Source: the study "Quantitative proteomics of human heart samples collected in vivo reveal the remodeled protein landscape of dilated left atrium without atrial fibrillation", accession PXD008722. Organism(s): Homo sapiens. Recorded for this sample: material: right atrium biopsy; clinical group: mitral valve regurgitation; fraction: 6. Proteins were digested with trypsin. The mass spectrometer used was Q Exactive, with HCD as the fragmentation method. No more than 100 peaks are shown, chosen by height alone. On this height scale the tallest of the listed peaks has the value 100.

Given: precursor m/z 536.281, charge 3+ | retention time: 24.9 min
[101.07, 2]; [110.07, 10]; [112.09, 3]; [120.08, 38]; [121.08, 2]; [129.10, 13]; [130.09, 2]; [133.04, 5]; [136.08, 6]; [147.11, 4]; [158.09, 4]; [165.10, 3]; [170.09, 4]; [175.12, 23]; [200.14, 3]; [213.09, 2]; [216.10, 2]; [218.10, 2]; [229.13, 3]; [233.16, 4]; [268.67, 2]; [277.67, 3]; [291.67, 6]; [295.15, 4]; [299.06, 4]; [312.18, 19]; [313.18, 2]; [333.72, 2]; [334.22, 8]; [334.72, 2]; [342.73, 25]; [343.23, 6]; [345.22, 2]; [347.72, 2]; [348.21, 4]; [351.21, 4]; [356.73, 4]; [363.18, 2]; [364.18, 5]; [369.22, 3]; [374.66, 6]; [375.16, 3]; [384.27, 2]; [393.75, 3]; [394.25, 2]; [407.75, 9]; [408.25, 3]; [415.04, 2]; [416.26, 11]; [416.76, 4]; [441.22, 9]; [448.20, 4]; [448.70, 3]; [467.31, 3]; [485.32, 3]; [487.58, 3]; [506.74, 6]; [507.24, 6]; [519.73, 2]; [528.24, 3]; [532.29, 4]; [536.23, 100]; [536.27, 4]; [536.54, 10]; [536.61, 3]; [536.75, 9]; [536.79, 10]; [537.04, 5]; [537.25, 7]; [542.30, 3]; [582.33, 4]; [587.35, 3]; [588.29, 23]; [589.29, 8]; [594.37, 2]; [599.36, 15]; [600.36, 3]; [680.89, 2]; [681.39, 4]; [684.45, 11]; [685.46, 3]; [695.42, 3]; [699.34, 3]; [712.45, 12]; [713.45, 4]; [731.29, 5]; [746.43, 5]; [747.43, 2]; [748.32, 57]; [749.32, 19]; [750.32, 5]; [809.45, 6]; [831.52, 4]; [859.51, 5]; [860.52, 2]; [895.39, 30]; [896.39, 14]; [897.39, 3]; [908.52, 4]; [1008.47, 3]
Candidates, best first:
1) RKVTNLFC[+57.0215]FEHR (99%)
Modifications: carbamidomethylation on C8
Molecular formula: C71H111N23O18S
Share of listed intensity explained: 52%
Bond coverage: 9 of 11
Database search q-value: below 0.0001
Protein match: Zinc finger protein-like 1 (ZFPL1, O95159)
Species: Homo sapiens
Order taken from the database: R1-V3
Peak assignments: y(5) = 748.32, F immonium = 120.08, y(6) = 895.39, y(4) = 588.29, y(1) = 175.12, y(5) iso1 = 749.32, y(2) = 312.18, b(5) = 599.36, y(6) iso1 = 896.39, b(6) = 712.45, a(6) = 684.45, H immonium = 110.07, y(3) = 441.22, y(4) iso1 = 589.29, y(5)^2+ = 374.66, b(5)-NH3^2+ = 291.67, y(5)-NH3 = 731.29, b(7) = 859.51, C(cam) immonium = 133.04, y(6)^2+ = 448.20, b(5)-NH3 = 582.33, b(6)-NH3^2+ = 348.21, b(6)^2+ = 356.73, b(6) iso1 = 713.45, a(7) = 831.52, y(1)-NH3 = 158.09, y(2)-NH3 = 295.15, b(5) iso1 = 600.36, a(6) iso1 = 685.46, b(6)-NH3 = 695.42, y(6) iso2 = 897.39, y(7) = 1008.47, R-NH3 immonium = 112.09, b(4) = 485.32, b(4)-H2O = 467.31, y(6)^2+ iso1 = 448.70, y(5)^2+ iso1 = 375.16, y(2) iso1 = 313.18, b(6)-H2O^2+ = 347.72, b(3) = 384.27, b(7) iso1 = 860.52, int(TN) = 216.10, F immonium iso1 = 121.08